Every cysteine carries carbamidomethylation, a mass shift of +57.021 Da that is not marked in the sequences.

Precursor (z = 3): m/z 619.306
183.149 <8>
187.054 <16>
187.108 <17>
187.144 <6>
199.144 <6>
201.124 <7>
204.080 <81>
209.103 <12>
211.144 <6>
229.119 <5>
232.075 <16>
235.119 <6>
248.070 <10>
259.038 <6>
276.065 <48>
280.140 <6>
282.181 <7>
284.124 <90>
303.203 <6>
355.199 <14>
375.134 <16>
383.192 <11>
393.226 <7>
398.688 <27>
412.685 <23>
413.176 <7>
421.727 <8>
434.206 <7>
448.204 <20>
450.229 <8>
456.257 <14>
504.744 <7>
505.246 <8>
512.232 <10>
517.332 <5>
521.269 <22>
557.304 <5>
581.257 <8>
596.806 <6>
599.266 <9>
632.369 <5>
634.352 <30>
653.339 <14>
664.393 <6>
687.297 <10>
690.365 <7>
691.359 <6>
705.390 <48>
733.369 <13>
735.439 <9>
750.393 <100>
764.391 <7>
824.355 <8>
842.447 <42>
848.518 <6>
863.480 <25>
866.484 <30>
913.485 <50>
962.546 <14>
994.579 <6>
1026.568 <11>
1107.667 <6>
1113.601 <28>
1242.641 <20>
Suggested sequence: CAPADVESIAHAIASTSR - 99%
Monoisotopic mass: 1854.8894 Da
Share of listed intensity explained: 46%
Bonds covered: 11 of 17
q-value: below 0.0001
Measured neutral mass: 1854.896 Da
Residues the ladder does not order: C1-A2, A4-V6, S15-R18
Peak identities:
y4	450.229
y5	521.269
y6	634.352
y7	705.390
y8	842.447
y8++	421.727
y9	913.485
y10	1026.568
y11	1113.601
y11++	557.304
y12	1242.641
y15++	764.391
b2	232.075
a2	204.080
internal AHA	280.140
internal PAD	284.124
internal PADV	383.192
internal IAHA	393.226
internal PADVE	512.232
internal PADVES	599.266
Another precursor seems to contribute: DGQTREHALLAFTLGVK, 3+, precursor 619.34. Ions: y3 303.203, y5 517.332, y7 735.439, y8 848.518

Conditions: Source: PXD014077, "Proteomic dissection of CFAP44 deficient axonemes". The sample was taken from Leishmania mexicana MHOM/GT/2001/U1103. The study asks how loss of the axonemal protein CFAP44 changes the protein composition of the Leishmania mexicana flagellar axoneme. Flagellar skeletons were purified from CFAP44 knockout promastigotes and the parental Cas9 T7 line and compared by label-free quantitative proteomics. Experimental condition: strain: MHOM/GT/2001/U1103 Cas9 T7; material: flagellar skeletons (axonemes) of promastigotes; genotype: parental (Cas9 T7); extract: detergent- and salt-insoluble flagellar skeleton fraction. The enzyme used for digestion was trypsin. Which instrument and fragmentation? Q Exactive and HCD.